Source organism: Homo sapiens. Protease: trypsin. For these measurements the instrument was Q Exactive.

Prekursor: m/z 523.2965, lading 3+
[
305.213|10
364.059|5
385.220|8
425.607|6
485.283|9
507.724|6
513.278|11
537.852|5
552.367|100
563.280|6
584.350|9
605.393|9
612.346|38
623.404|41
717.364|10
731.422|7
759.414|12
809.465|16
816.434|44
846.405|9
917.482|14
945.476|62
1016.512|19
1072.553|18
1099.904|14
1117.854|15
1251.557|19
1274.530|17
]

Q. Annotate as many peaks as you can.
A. intact tag 305.213; b3 385.220; a4 485.283; b4 513.278; y2 552.367; a5 584.350; y3-H2O 605.393; b5 612.346; y3 623.404; a6 731.422; b6 759.414; y5 809.465; b7 816.434; a8 917.482; b8 945.476; b9 1016.512

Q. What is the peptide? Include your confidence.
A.
* VERQVFGEATK[+304.2071] (firm, 99%)

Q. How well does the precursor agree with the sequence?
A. By calculation the m/z is 523.2970, which means an error of -0.9 ppm.

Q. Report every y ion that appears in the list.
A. y2, y3 and y5.

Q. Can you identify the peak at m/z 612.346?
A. What appears at m/z 612.346 is b5, namely the first 5 residues (VERQV), charge 1+.